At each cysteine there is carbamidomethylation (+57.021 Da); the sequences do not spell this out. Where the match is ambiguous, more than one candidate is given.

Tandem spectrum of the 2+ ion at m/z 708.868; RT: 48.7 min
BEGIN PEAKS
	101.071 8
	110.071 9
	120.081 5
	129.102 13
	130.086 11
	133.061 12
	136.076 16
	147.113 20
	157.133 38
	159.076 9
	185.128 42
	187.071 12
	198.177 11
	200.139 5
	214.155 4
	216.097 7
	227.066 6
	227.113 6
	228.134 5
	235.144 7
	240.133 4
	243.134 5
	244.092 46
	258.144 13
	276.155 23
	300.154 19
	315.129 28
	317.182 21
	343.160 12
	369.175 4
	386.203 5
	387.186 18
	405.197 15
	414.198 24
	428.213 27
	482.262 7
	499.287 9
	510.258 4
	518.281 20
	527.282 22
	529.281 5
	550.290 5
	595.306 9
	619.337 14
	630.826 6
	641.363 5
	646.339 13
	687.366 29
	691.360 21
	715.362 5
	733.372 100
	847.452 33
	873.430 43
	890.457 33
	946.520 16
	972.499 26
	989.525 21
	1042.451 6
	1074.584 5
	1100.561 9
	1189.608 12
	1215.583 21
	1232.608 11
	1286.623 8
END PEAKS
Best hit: IADQVR(cit)SQLEEK - confident
Cleavages seen: 10 of 11
Measured neutral mass: 1415.721 Da
Order not fixed by the main ion series: I1-A2
Peak labels: 147.113 y1 | 276.155 y2 | 405.197 y3 | 518.281 y4 | 646.339 y5 | 733.372 y6 | 890.457 y7 | 989.525 y8 | 1232.608 y10 | 185.128 b2 | 300.154 b3 | 428.213 b4 | 527.282 b5 | 386.203 b7++ | 129.102 y1-H2O | 130.086 y1-NH3 | 258.144 y2-H2O | 387.186 y3-H2O | 715.362 y6-H2O | 873.430 y7-NH3 | 972.499 y8-NH3 | 1100.561 y9-NH3 | 550.290 y9-H2O++ | 1215.583 y10-NH3 | 1286.623 y11-NH3 | 510.258 b5-NH3 | 157.133 a2 | 499.287 a5 | 159.076 int(AD-CO) | 187.071 int(AD) | 200.139 int(QV-CO) | 216.097 int(SQ) | 228.134 int(QV) | 243.134 int(LE) | 244.092 int(DQ) | 315.129 int(ADQ) | 343.160 int(DQV) | 414.198 int(ADQV) | 101.071 Imm-Q

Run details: The sample was sourced from Homo sapiens. Sample conditions: material: saliva; clinical group: healthy; fraction: 8. The spectra were recorded with HCD fragmentation.